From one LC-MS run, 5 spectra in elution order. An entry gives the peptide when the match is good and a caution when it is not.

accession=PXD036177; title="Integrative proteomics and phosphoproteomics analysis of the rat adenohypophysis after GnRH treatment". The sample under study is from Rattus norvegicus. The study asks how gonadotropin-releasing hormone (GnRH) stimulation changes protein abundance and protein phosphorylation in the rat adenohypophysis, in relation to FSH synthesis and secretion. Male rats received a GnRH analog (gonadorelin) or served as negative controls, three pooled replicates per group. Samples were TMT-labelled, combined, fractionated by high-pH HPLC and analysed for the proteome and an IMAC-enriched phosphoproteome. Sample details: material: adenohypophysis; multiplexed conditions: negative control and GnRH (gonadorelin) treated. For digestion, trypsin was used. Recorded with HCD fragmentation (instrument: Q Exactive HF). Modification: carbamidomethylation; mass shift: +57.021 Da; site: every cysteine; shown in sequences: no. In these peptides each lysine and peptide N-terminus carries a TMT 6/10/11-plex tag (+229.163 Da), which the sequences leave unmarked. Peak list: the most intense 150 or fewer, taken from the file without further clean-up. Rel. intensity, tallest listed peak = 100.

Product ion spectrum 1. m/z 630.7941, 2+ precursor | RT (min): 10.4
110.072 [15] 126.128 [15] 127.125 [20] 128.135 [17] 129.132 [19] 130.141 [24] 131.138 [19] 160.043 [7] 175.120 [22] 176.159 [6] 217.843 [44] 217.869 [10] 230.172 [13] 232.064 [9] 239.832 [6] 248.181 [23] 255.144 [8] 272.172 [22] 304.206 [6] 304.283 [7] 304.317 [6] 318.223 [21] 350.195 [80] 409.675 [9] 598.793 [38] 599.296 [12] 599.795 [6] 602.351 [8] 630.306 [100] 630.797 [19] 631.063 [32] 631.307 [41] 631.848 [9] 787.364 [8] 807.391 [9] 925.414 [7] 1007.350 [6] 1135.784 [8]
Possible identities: unknown

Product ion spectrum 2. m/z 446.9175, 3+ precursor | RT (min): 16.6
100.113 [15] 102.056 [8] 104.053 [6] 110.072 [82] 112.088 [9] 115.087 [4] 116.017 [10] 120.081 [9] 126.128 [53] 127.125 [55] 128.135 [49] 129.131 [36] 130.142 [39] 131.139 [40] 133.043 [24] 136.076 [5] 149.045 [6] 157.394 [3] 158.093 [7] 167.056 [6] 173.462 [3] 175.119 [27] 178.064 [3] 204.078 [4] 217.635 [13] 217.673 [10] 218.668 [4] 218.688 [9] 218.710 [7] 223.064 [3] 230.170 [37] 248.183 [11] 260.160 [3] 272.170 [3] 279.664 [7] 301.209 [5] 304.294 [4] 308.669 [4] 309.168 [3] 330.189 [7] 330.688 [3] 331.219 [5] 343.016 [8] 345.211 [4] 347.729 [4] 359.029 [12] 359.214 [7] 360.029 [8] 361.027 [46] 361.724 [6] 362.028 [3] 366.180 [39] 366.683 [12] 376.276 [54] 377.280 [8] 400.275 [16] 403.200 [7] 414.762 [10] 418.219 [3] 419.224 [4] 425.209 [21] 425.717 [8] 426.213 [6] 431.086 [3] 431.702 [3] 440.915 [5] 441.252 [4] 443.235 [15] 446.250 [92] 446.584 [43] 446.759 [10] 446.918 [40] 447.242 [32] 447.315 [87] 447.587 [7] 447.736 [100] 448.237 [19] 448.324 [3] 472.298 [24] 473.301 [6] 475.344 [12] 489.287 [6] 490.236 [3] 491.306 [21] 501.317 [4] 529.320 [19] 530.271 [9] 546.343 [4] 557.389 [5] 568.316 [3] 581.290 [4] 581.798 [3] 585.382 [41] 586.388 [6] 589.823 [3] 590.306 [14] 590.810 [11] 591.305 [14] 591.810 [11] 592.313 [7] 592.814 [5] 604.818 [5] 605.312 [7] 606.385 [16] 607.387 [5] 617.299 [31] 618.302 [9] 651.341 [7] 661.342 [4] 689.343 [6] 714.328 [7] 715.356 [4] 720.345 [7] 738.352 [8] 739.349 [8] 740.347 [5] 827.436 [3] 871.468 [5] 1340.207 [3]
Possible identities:
1. ELLHSSPGNR, 90%
Molecular formula: C54[13C]4H96N17[15N]O18 | Calculated mass: 1337.7255 Da | Intensity explained: 38% | Backbone bonds with an ion: 7 of 9
Explained peaks:
m/z 102.06: immonium E
m/z 110.07: immonium H
m/z 112.09: immonium R-NH3
m/z 126.13: reporter ion
m/z 127.13: reporter ion
m/z 128.14: reporter ion
m/z 129.13: reporter ion
m/z 130.14: reporter ion
m/z 131.14: reporter ion
m/z 158.09: y1-NH3
m/z 175.12: y1
m/z 230.17: intact tag
m/z 331.22: a1
m/z 359.21: b1
m/z 361.72: b4^2
m/z 425.72: y8-NH3^2
m/z 440.92: prec-H2O^3
m/z 441.25: prec-H2O^3 M+1
m/z 443.24: y4
m/z 446.92: prec^3
m/z 472.30: b2
m/z 473.30: b2 M+1
m/z 530.27: y5
m/z 557.39: a3
m/z 585.38: b3
m/z 586.39: b3 M+1
m/z 617.30: y6
m/z 618.30: y6 M+1

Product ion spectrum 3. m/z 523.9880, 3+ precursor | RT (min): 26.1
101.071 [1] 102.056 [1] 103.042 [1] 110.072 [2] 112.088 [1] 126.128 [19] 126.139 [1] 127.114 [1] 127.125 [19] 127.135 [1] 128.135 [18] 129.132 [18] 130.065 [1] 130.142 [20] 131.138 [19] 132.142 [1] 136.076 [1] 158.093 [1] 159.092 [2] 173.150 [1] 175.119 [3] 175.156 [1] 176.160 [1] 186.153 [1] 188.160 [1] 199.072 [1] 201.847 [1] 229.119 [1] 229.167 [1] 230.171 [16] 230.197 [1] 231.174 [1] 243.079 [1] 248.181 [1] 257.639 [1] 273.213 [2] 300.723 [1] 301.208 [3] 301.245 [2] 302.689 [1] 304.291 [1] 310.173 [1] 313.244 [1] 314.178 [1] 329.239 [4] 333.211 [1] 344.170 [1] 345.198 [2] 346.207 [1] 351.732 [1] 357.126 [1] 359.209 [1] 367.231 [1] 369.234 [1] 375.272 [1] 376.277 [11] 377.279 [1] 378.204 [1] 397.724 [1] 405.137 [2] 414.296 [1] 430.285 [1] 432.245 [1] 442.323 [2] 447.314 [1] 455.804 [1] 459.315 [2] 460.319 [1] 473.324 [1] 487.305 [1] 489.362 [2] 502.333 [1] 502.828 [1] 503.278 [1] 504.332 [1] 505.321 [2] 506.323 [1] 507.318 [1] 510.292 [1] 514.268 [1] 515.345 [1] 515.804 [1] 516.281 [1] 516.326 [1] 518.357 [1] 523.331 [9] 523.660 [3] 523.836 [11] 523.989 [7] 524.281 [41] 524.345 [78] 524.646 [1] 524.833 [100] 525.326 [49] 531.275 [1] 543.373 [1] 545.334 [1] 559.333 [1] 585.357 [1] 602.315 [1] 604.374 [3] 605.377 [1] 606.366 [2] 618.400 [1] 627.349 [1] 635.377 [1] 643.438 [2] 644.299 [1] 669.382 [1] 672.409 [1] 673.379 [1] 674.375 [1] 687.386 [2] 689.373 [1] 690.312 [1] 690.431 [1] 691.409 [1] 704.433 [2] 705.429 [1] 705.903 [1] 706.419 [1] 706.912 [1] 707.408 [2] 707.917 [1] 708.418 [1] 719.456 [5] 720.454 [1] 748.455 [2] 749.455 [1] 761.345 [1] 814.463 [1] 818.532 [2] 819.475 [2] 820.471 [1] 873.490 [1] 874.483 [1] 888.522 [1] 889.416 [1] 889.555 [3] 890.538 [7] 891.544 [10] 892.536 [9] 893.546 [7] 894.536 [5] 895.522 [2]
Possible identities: no confident match

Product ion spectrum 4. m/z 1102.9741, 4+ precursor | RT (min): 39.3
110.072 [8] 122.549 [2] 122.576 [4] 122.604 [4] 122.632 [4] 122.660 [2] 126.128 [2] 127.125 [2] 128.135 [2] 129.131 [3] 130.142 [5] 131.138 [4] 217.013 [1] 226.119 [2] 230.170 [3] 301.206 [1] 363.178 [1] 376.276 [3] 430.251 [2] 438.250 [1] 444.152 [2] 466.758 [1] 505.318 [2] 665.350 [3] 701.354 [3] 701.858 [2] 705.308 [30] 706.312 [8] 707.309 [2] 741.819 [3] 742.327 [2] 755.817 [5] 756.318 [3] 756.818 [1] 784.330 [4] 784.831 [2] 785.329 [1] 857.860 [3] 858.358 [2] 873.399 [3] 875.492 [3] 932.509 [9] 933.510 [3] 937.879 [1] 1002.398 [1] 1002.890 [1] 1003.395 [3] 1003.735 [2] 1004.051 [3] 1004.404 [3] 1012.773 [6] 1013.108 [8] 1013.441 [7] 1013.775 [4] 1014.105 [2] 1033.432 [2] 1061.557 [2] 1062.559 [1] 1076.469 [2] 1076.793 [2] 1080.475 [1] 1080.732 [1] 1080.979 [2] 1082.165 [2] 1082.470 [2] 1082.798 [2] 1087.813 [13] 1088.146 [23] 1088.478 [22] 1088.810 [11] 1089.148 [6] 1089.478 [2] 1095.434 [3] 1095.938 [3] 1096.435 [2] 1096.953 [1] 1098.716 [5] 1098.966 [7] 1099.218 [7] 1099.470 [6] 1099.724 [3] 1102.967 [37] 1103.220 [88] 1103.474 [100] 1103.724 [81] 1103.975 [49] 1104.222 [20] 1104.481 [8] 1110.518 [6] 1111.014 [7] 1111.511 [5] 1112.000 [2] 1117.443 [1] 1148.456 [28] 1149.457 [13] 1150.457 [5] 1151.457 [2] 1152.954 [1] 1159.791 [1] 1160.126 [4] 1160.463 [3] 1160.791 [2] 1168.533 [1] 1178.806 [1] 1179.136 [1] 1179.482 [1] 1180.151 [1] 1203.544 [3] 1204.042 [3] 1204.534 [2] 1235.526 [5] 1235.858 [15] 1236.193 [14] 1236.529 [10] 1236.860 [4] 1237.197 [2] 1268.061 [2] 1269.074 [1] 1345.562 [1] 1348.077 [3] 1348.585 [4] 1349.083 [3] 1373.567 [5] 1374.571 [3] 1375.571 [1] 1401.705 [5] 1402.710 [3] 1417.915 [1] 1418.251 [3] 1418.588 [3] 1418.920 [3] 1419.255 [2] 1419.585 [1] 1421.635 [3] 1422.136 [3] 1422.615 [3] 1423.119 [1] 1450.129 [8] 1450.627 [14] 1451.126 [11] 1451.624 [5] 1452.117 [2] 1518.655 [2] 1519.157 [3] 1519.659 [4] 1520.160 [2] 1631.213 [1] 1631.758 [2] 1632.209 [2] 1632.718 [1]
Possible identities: unidentified

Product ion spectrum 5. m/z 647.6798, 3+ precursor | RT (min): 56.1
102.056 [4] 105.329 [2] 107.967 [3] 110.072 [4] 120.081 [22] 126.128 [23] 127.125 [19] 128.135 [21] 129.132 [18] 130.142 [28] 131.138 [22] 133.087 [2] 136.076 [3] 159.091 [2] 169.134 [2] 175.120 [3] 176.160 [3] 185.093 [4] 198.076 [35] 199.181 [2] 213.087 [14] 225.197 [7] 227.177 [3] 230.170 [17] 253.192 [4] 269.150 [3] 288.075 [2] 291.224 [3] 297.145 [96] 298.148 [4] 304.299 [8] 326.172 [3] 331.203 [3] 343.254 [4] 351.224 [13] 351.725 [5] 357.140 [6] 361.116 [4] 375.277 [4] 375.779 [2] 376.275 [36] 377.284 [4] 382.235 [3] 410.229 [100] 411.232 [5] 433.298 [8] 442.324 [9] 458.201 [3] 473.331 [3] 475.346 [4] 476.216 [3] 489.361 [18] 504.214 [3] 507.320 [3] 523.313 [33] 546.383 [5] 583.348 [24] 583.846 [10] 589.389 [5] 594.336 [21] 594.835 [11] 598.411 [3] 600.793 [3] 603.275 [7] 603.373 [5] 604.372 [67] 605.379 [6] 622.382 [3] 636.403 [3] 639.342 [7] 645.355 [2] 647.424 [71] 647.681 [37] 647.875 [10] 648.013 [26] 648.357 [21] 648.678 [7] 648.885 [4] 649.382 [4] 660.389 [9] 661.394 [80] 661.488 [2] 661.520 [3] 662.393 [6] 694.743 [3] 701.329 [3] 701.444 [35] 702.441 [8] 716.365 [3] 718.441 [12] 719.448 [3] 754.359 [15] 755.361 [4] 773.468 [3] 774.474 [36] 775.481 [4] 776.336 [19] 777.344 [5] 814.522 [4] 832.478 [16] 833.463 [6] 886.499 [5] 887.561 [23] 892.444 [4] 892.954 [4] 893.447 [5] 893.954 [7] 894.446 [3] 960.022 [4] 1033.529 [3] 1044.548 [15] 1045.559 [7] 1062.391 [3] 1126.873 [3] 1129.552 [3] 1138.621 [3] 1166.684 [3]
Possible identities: none found